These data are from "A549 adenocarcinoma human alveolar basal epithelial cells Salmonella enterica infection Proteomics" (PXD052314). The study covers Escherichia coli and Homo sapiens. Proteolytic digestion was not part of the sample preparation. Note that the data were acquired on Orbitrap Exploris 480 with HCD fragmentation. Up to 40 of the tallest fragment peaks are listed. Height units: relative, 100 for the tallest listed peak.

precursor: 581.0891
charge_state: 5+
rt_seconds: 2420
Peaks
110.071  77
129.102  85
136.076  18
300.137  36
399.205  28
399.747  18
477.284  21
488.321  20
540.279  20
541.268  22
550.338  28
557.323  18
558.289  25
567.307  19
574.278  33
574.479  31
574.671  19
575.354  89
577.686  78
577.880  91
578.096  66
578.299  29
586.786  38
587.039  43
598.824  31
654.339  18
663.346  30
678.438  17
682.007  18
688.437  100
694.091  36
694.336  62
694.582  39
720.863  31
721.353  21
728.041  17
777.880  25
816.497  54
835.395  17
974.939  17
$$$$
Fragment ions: 110.071 immonium H, 136.076 immonium Y, 399.747 y7-H2O(2+), 477.284 y8(2+), 488.321 y4, 540.279 b5-H2O, 541.268 b5-NH3, 558.289 b5, 575.354 y5, 577.686 precursor-NH3(5+), 598.824 y10(2+), 654.339 y11-H2O(2+), 663.346 y11(2+), 682.007 y17(3+), 688.437 y6, 720.863 y12(2+), 721.353 b6, 777.880 y13(2+), 816.497 y7, 835.395 y14(2+), 974.939 b16(2+)
Interpretation: KADKDYHFKVDNDENEHQLSLRTV, secure
Backbone bonds with an ion: 13 of 23
From protein: Nucleophosmin (NPM1, P06748)
Species: Homo sapiens
Precursor neutral mass: 2900.409 Da